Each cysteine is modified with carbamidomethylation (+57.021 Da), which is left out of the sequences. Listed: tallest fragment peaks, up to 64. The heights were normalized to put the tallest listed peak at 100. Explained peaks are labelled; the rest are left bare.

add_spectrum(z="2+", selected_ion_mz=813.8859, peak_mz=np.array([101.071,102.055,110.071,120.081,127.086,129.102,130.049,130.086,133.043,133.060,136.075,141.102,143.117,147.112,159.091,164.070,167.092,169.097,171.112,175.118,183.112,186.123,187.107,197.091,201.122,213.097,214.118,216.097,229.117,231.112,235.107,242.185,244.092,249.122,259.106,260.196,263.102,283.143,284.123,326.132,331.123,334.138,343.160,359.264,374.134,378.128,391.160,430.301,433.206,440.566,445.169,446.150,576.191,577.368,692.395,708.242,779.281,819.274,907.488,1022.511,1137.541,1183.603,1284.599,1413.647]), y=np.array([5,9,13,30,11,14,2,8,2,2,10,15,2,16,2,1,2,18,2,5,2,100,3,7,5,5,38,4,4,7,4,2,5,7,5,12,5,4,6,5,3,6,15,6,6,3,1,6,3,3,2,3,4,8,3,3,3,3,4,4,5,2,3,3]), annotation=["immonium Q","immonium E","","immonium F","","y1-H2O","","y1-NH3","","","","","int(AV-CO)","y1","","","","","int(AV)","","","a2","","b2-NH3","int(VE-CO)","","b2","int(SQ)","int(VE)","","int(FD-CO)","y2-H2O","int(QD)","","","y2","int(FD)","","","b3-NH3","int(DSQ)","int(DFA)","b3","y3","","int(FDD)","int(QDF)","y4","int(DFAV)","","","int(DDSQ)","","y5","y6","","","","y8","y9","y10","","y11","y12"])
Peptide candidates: {"NVEFDDSQDFAVLK": "99%"}
Elemental formula: C72H107N17O26
Calculated mass: 1625.7573 Da
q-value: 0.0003
Protein match: Carbonic anhydrase 2 (Ca2, P27139)
Residues: 67-80
Neutral mass: 1625.757 Da
Termini: one end was not made by the enzyme

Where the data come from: Source species: Rattus norvegicus. Sample conditions: method: nanoLC-MS/MS, data-dependent acquisition, label-free. enzyme=trypsin.